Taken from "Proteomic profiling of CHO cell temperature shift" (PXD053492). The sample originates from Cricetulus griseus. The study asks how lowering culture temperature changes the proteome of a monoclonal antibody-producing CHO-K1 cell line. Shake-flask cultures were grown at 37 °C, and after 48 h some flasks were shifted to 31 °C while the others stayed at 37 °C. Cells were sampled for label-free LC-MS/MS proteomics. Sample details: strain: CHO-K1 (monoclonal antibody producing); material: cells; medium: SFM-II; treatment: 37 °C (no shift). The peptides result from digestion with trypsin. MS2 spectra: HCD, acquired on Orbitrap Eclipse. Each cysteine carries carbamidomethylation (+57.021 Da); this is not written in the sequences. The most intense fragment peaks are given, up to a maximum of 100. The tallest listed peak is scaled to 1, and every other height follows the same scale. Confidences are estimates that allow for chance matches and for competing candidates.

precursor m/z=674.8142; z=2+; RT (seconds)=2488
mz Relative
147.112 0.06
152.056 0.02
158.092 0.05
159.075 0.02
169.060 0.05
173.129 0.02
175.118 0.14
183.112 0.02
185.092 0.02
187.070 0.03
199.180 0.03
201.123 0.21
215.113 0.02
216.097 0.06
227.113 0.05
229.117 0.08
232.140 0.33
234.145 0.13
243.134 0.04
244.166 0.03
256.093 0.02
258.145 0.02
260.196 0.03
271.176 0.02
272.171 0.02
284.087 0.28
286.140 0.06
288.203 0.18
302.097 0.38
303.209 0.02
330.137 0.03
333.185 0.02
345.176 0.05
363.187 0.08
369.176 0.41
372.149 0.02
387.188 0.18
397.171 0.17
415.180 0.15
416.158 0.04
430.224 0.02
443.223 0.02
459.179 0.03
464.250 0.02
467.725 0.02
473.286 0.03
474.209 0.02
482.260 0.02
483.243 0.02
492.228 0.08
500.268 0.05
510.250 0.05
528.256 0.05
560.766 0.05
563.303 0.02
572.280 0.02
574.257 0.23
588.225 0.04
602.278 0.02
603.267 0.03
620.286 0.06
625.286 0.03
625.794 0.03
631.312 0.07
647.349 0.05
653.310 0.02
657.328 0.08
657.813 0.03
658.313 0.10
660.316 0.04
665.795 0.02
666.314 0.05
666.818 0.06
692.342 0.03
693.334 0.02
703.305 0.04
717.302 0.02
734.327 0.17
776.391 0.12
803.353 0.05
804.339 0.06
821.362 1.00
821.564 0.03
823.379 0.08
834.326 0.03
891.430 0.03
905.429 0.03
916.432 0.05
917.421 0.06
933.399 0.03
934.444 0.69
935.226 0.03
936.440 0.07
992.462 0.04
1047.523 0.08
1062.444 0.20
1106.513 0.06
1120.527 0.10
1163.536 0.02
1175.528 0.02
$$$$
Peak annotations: 147.11 [y1], 159.08 [a2], 169.06 [b2-H2O], 173.13 [internal LS-CO], 183.11 [internal LS-H2O], 187.07 [b2], 201.12 [internal LS], 229.12 [internal DI], 234.15 [y2], 284.09 [b3-H2O], 286.14 [internal GDI], 302.10 [b3], 330.14 [internal SNQ], 345.18 [y3-H2O], 363.19 [y3], 372.15 [internal NQE], 387.19 [a4], 397.17 [b4-H2O], 415.18 [b4], 443.22 [internal LSNQ], 459.18 [internal SNQE], 467.73 [y8++], 492.23 [y4], 510.25 [b5-H2O], 602.28 [y5-H2O], 603.27 [y5-NH3], 620.29 [y5], 717.30 [y6-NH3], 734.33 [y6], 803.35 [y7-H2O], 804.34 [y7-NH3], 821.36 [y7], 916.43 [y8-H2O], 917.42 [y8-NH3], 934.44 [y8], 1047.52 [y9]
Best hit: EGDILSNQEESK [almost certain]
Modified residues: none | Formula: C54H89N15O25 | Calculated monoisotopic mass: 1347.6154 Da | Bonds covered: 10 of 11 | Species: Cricetulus griseus | Observed mass: 1347.614 Da | Residues whose order the peaks leave open: E1-G2